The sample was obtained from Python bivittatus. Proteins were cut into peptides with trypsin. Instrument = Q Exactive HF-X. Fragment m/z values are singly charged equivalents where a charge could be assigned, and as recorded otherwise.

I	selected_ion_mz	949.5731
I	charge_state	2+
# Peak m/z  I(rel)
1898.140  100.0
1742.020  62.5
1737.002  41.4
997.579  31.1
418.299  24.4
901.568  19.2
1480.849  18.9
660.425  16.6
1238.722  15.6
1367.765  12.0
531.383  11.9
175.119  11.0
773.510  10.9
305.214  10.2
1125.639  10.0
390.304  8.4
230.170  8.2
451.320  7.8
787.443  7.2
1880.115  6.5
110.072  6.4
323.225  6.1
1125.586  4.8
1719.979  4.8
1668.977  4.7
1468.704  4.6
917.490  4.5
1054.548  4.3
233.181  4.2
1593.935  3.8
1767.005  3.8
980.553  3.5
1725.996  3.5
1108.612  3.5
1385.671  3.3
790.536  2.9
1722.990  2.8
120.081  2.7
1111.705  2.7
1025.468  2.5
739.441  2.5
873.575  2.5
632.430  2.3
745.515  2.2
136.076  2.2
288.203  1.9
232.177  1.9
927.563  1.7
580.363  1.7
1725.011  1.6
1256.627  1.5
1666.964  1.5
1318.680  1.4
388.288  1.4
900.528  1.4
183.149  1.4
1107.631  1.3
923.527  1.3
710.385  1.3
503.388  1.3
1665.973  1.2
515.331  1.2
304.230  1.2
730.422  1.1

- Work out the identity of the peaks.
  175.119 (y1 +R), 288.203 (y2 +L), 515.331 (y4 +NL), 730.422 (y6 +TN), 787.443 (y7 +G), 900.528 (y8 +I), 997.579 (y9 +P), 1125.639 (y10 +Q), 1238.722 (y11 +L), 1367.765 (y12 +E), 1480.849 (y13 +L), 418.299 (b1 +[+304.2071]-L), 531.383 (b2 +L), 660.425 (b3 +E), 773.510 (b4 +L), 901.568 (b5 +Q), 1111.705 (b7 +PI), 980.553 (y9-NH3), 1107.631 (y10-H2O), 1108.612 (y10-NH3), 390.304 (a1), 503.388 (a2), 632.430 (a3), 745.515 (a4), 873.575 (a5), 1898.140 (precursor), 305.214 (whole tag)

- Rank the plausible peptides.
  [+304.2071]-LLELQPIGTNNLLR - confident, 99%

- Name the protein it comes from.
  LETM1 domain-containing protein LETM2, mitochondrial isoform X1 (LETM2, A0A9F5IGJ5), residues 295 to 308.

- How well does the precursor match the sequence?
  The calculated m/z is 949.5733, so the error is -0.3 ppm.

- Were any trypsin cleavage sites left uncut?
  There are none.

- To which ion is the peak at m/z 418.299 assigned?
  That peak, m/z 418.299, is b1: the first residue (L), charge 1+.